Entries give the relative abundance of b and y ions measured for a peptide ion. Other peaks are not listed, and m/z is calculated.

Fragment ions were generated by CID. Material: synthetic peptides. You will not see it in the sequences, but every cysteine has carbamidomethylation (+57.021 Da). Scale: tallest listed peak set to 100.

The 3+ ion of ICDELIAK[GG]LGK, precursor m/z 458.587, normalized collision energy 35
m/z: 147.113 Int.: 2.0 = y1
m/z: 204.134 Int.: 13.0 = y2
m/z: 274.122 Int.: 3.0 = b2
m/z: 280.182 Int.: 3.0 = y4^2
m/z: 317.218 Int.: 32.0 = y3
m/z: 372.242 Int.: 14.0 = y6^2
m/z: 389.149 Int.: 3.0 = b3
m/z: 428.784 Int.: 3.0 = y7^2
m/z: 493.306 Int.: 2.0 = y8^2
m/z: 518.192 Int.: 16.0 = b4
m/z: 529.271 Int.: 5.0 = b8^2
m/z: 550.819 Int.: 9.0 = y9^2
m/z: 559.356 Int.: 30.0 = y4
m/z: 585.813 Int.: 2.0 = b9^2
m/z: 614.324 Int.: 3.0 = b10^2
m/z: 630.393 Int.: 91.0 = y5
m/z: 631.276 Int.: 100.0 = b5
m/z: 743.477 Int.: 7.0 = y6
m/z: 744.360 Int.: 26.0 = b6
m/z: 815.397 Int.: 5.0 = b7

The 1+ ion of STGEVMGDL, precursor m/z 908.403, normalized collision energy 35
m/z: 304.150 Int.: 3.0 = y3
m/z: 375.151 Int.: 3.0 = b4
m/z: 435.191 Int.: 17.0 = y4
m/z: 474.219 Int.: 17.0 = b5
m/z: 534.259 Int.: 13.0 = y5
m/z: 605.260 Int.: 30.0 = b6
m/z: 662.281 Int.: 14.0 = b7
m/z: 663.302 Int.: 2.0 = y6
m/z: 720.323 Int.: 13.0 = y7
m/z: 777.308 Int.: 100.0 = b8
m/z: 821.371 Int.: 3.0 = y8

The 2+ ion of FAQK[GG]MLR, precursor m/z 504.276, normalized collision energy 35
m/z: 175.119 Int.: 40.0 = y1
m/z: 219.113 Int.: 32.0 = b2
m/z: 288.203 Int.: 49.0 = y2
m/z: 295.158 Int.: 1.0 = b4^2
m/z: 331.194 Int.: 4.0 = y4^2
m/z: 347.171 Int.: 21.0 = b3
m/z: 360.679 Int.: 4.0 = b5^2
m/z: 395.224 Int.: 74.0 = y5^2
m/z: 417.221 Int.: 6.0 = b6^2
m/z: 419.243 Int.: 78.0 = y3
m/z: 430.742 Int.: 43.0 = y6^2
m/z: 589.309 Int.: 33.0 = b4
m/z: 661.381 Int.: 100.0 = y4
m/z: 720.350 Int.: 32.0 = b5
m/z: 789.440 Int.: 79.0 = y5
m/z: 833.434 Int.: 53.0 = b6
m/z: 860.477 Int.: 10.0 = y6

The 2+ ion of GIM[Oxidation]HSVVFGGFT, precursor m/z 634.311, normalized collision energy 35
m/z: 267.134 Int.: 11.0 = y2
m/z: 324.155 Int.: 2.0 = y3
m/z: 381.177 Int.: 22.0 = y4
m/z: 444.226 Int.: 1.0 = b8^2
m/z: 455.207 Int.: 4.0 = b4
m/z: 472.737 Int.: 2.0 = b9^2
m/z: 475.740 Int.: 1.0 = y9^2
m/z: 501.247 Int.: 37.0 = b10^2
m/z: 528.245 Int.: 59.0 = y5
m/z: 542.239 Int.: 11.0 = b5
m/z: 549.258 Int.: 2.0 = y10^2
m/z: 574.781 Int.: 95.0 = b11^2
m/z: 605.800 Int.: 7.0 = y11^2
m/z: 627.314 Int.: 2.0 = y6
m/z: 641.308 Int.: 12.0 = b6
m/z: 726.382 Int.: 2.0 = y7
m/z: 740.376 Int.: 100.0 = b7
m/z: 813.414 Int.: 2.0 = y8
m/z: 887.444 Int.: 72.0 = b8
m/z: 944.466 Int.: 19.0 = b9
m/z: 950.473 Int.: 2.0 = y9
m/z: 1001.487 Int.: 59.0 = b10
m/z: 1148.556 Int.: 7.0 = b11

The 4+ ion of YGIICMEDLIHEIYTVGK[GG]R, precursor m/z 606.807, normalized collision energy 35
m/z: 209.132 Int.: 2.0 = y2^2
m/z: 221.092 Int.: 6.0 = b2
m/z: 237.643 Int.: 5.0 = y3^2
m/z: 287.177 Int.: 8.0 = y4^2
m/z: 334.176 Int.: 13.0 = b3
m/z: 337.701 Int.: 5.0 = y5^2
m/z: 360.533 Int.: 2.0 = y8^3
m/z: 406.219 Int.: 1.0 = y9^3
m/z: 417.257 Int.: 11.0 = y2
m/z: 419.233 Int.: 11.0 = y6^2
m/z: 443.914 Int.: 1.0 = y10^3
m/z: 447.260 Int.: 6.0 = b4
m/z: 474.278 Int.: 100.0 = y3
m/z: 475.775 Int.: 25.0 = y7^2
m/z: 481.609 Int.: 3.0 = y11^3
m/z: 540.296 Int.: 2.0 = y8^2
m/z: 562.965 Int.: 2.0 = y13^3
m/z: 573.347 Int.: 31.0 = y4
m/z: 659.989 Int.: 48.0 = y15^3
m/z: 665.367 Int.: 6.0 = y10^2
m/z: 674.394 Int.: 22.0 = y5
m/z: 697.684 Int.: 20.0 = y16^3
m/z: 721.909 Int.: 4.0 = y11^2
m/z: 735.378 Int.: 14.0 = y17^3
m/z: 738.331 Int.: 27.0 = b6
m/z: 750.703 Int.: 2.0 = b18^3
m/z: 754.385 Int.: 12.0 = y18^3
m/z: 779.423 Int.: 13.0 = y12^2
m/z: 794.381 Int.: 36.0 = b13^2
m/z: 837.458 Int.: 9.0 = y6
m/z: 843.944 Int.: 8.0 = y13^2
m/z: 867.374 Int.: 4.0 = b7
m/z: 875.913 Int.: 11.0 = b14^2
m/z: 909.464 Int.: 13.0 = y14^2
m/z: 926.436 Int.: 9.0 = b15^2
m/z: 950.542 Int.: 1.0 = y7
m/z: 982.401 Int.: 6.0 = b8
m/z: 989.480 Int.: 7.0 = y15^2
m/z: 1046.022 Int.: 1.0 = y16^2
m/z: 1208.569 Int.: 2.0 = b10

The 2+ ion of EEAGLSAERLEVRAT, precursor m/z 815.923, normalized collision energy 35
m/z: 330.130 Int.: 3.0 = b3
m/z: 347.204 Int.: 2.0 = y3
m/z: 422.754 Int.: 10.0 = y7^2
m/z: 446.272 Int.: 44.0 = y4
m/z: 472.228 Int.: 2.0 = b9^2
m/z: 487.275 Int.: 1.0 = y8^2
m/z: 500.235 Int.: 1.0 = b5
m/z: 522.793 Int.: 2.0 = y9^2
m/z: 528.770 Int.: 2.0 = b10^2
m/z: 566.309 Int.: 5.0 = y10^2
m/z: 575.315 Int.: 5.0 = y5
m/z: 622.852 Int.: 3.0 = y11^2
m/z: 642.825 Int.: 3.0 = b12^2
m/z: 651.362 Int.: 4.0 = y12^2
m/z: 658.304 Int.: 5.0 = b7
m/z: 686.881 Int.: 100.0 = y13^2
m/z: 688.399 Int.: 12.0 = y6
m/z: 720.876 Int.: 36.0 = b13^2
m/z: 751.402 Int.: 48.0 = y14^2
m/z: 756.394 Int.: 26.0 = b14^2
m/z: 787.347 Int.: 2.0 = b8
m/z: 844.500 Int.: 9.0 = y7
m/z: 943.448 Int.: 6.0 = b9
m/z: 1056.532 Int.: 7.0 = b10
m/z: 1131.612 Int.: 2.0 = y10
m/z: 1185.575 Int.: 59.0 = b11
m/z: 1284.643 Int.: 10.0 = b12
m/z: 1301.717 Int.: 2.0 = y12

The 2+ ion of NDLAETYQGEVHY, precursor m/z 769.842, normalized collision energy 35
m/z: 230.077 Int.: 5.0 = b2
m/z: 319.140 Int.: 12.0 = y2
m/z: 343.161 Int.: 51.0 = b3
m/z: 414.198 Int.: 25.0 = b4
m/z: 418.208 Int.: 11.0 = y3
m/z: 498.725 Int.: 5.0 = y8^2
m/z: 543.241 Int.: 23.0 = b5
m/z: 547.251 Int.: 14.0 = y4
m/z: 563.246 Int.: 2.0 = y9^2
m/z: 598.765 Int.: 2.0 = y10^2
m/z: 604.273 Int.: 78.0 = y5
m/z: 644.289 Int.: 22.0 = b6
m/z: 655.307 Int.: 21.0 = y11^2
m/z: 679.305 Int.: 16.0 = b12^2
m/z: 712.820 Int.: 2.0 = y12^2
m/z: 732.331 Int.: 33.0 = y6
m/z: 807.352 Int.: 17.0 = b7
m/z: 895.394 Int.: 71.0 = y7
m/z: 935.411 Int.: 29.0 = b8
m/z: 992.432 Int.: 10.0 = b9
m/z: 996.442 Int.: 100.0 = y8
m/z: 1121.475 Int.: 11.0 = b10
m/z: 1125.485 Int.: 91.0 = y9
m/z: 1196.522 Int.: 70.0 = y10
m/z: 1220.543 Int.: 12.0 = b11
m/z: 1309.606 Int.: 10.0 = y11

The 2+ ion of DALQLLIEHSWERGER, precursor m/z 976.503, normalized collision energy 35
m/z: 300.155 Int.: 1.0 = b3
m/z: 361.183 Int.: 2.0 = y3
m/z: 428.214 Int.: 2.0 = b4
m/z: 517.284 Int.: 5.0 = y4
m/z: 528.752 Int.: 6.0 = y8^2
m/z: 541.298 Int.: 4.0 = b5
m/z: 593.273 Int.: 2.0 = y9^2
m/z: 646.327 Int.: 2.0 = y5
m/z: 649.815 Int.: 2.0 = y10^2
m/z: 653.843 Int.: 2.0 = b11^2
m/z: 654.382 Int.: 6.0 = b6
m/z: 706.357 Int.: 3.0 = y11^2
m/z: 718.364 Int.: 1.0 = b12^2
m/z: 762.900 Int.: 3.0 = y12^2
m/z: 767.466 Int.: 4.0 = b7
m/z: 796.415 Int.: 2.0 = b13^2
m/z: 824.926 Int.: 2.0 = b14^2
m/z: 826.929 Int.: 4.0 = y13^2
m/z: 832.406 Int.: 3.0 = y6
m/z: 883.471 Int.: 4.0 = y14^2
m/z: 889.447 Int.: 5.0 = b15^2
m/z: 896.509 Int.: 4.0 = b8
m/z: 919.438 Int.: 100.0 = y7
m/z: 1033.568 Int.: 3.0 = b9
m/z: 1056.497 Int.: 14.0 = y8
m/z: 1120.600 Int.: 2.0 = b10
m/z: 1185.540 Int.: 3.0 = y9
m/z: 1298.624 Int.: 2.0 = y10
m/z: 1306.679 Int.: 1.0 = b11
m/z: 1411.708 Int.: 1.0 = y11
m/z: 1435.722 Int.: 6.0 = b12
m/z: 1591.823 Int.: 2.0 = b13
m/z: 1777.887 Int.: 7.0 = b15

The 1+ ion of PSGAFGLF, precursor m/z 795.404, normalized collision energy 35
m/z: 242.114 Int.: 2.0 = b3
m/z: 279.170 Int.: 2.0 = y2
m/z: 313.151 Int.: 9.0 = b4
m/z: 336.192 Int.: 1.0 = y3
m/z: 460.219 Int.: 20.0 = b5
m/z: 483.260 Int.: 15.0 = y4
m/z: 517.241 Int.: 17.0 = b6
m/z: 554.297 Int.: 3.0 = y5
m/z: 611.319 Int.: 6.0 = y6
m/z: 630.325 Int.: 100.0 = b7
m/z: 698.351 Int.: 7.0 = y7